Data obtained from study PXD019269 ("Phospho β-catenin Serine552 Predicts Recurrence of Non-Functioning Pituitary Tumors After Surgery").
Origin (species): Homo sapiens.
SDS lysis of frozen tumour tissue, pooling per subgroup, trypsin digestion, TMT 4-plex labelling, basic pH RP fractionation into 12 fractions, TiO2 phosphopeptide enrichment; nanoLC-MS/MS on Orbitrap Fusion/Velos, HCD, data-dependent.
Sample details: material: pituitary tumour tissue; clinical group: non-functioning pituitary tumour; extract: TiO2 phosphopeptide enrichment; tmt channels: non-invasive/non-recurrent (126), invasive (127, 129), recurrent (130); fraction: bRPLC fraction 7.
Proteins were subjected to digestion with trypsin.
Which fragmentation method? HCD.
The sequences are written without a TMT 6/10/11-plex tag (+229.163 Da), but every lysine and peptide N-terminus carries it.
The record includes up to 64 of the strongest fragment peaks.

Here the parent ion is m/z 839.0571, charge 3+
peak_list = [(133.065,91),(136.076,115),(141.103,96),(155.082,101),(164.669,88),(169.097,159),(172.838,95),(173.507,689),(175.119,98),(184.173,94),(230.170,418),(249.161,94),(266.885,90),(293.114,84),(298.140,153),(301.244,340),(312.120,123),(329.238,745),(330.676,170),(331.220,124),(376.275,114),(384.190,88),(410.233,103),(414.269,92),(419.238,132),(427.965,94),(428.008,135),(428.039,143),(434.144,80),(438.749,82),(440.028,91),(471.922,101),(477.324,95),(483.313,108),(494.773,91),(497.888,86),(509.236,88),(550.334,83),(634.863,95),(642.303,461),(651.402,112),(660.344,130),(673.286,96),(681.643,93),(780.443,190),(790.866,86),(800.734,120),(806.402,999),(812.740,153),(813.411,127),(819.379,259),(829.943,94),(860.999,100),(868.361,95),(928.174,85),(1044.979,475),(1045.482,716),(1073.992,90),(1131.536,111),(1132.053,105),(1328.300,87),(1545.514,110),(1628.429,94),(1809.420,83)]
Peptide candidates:
* VPGPAEGPAEPAAEAS(ph)DEAERR 90%
PTMs: phosphorylation on S16; Elemental formula: C99[13C]4H165N29[15N]O41P; Mass error: -3.8 ppm; Matched intensity: 56%; Cleavages seen: 7 of 21; Source protein: Transmembrane protein 132A (TMEM132A, Q24JP5); Neutral mass: 2514.149 Da
Marked peaks: 175.119 -> y1; 331.220 -> y2; 660.344 -> y5; 330.676 -> y5++; 868.361 -> y16++; 329.238 -> b1; 483.313 -> b3; 651.402 -> b5; 780.443 -> b6; 642.303 -> y12-H3PO4++; 790.866 -> y15-H3PO4++; 819.379 -> y16-H3PO4++; 1044.979 -> y21-H3PO4++; 301.244 -> a1; 806.402 -> prec-H3PO4+++; 141.103 -> int(PA-CO); 155.082 -> int(PG); 169.097 -> int(PA); 298.140 -> int(PAE); 509.236 -> int(PGPAEG); 230.170 -> intact tag; 1045.482 -> y21-H3PO4++ isotope